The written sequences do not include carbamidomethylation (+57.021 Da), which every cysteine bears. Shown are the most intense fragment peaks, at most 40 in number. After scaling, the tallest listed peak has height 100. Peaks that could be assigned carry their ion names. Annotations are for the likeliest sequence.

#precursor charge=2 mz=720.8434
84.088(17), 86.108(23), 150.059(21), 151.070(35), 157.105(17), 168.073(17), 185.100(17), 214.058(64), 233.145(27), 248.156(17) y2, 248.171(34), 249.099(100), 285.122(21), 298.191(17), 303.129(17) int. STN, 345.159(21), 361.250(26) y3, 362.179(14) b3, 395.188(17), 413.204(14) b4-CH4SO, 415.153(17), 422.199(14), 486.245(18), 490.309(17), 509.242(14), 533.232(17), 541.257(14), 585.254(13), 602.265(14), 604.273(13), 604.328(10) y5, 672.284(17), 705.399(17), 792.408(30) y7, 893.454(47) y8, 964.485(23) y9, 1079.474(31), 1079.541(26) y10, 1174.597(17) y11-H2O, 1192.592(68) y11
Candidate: TM(ox)IDATSTNEITK, probability 0.99
Molecular formula: C58H101N15O25S
Error: -6.3 ppm
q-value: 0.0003
Protein's organism: Helicobacter pylori
Residues whose order the peaks leave open: T1-M2, S7-T8, N9-E10, T12-K13

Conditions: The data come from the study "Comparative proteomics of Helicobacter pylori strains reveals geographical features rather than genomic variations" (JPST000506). Conditions of this sample: organism: Helicobacter pylori. Protein cleavage by trypsin.